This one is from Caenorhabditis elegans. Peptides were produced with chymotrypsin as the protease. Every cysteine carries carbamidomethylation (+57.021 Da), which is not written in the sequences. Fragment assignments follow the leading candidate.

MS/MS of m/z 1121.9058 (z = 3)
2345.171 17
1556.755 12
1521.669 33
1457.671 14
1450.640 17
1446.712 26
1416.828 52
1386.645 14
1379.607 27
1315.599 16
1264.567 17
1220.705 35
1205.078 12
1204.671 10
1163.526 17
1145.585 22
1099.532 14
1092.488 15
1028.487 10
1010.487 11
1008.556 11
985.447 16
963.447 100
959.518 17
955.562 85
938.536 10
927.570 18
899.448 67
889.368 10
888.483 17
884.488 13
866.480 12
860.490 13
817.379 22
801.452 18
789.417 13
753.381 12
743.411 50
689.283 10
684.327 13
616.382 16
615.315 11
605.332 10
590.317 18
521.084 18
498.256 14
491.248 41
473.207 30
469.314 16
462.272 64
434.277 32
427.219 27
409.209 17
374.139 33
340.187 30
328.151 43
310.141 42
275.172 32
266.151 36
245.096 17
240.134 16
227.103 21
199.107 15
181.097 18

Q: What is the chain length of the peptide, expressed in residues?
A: Number of residues: 31.

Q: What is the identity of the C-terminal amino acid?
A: Q, glutamine.

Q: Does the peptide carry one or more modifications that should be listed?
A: Yes, the peptide carries oxidation on M25.

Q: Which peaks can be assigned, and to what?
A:
275.172	y2
491.248	y4
590.317	y5
963.447	y8
1092.488	y9
1163.526	y10
1264.567	y11
1379.607	y12
1450.640	y13
1521.669	y14
1205.078	y23++
469.314	b4
616.382	b5
955.562	b8
1220.705	b11
1416.828	b13
899.448	y8-CH4SO
1028.487	y9-CH4SO
1099.532	y10-CH4SO
1315.599	y12-CH4SO
1386.645	y13-CH4SO
1457.671	y14-CH4SO
1556.755	y15-CH4SO
938.536	b8-NH3
927.570	a8
266.151	int(PPA)
310.141	int(PTE-H2O)
328.151	int(PTE)
340.187	int(PEL)
374.139	int(EPM(ox))
427.219	int(VPTE)
462.272	int(PPAPV)
473.207	int(PM(ox)EV)
498.256	int(PTEVA)
605.332	int(PELPPA)
689.283	int(PM(ox)EVSE)

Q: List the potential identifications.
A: VIKQFPELPPAPVPTEVAADTAEPM(ox)EVSEKQ
Certainty: near certain
Alternatives: none close

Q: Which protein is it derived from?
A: Ubiquitin carboxyl-terminal hydrolase 14 (usp-14, Q17361), residues 459 to 489.

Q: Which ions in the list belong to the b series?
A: b4, b5, b8, b11 and b13.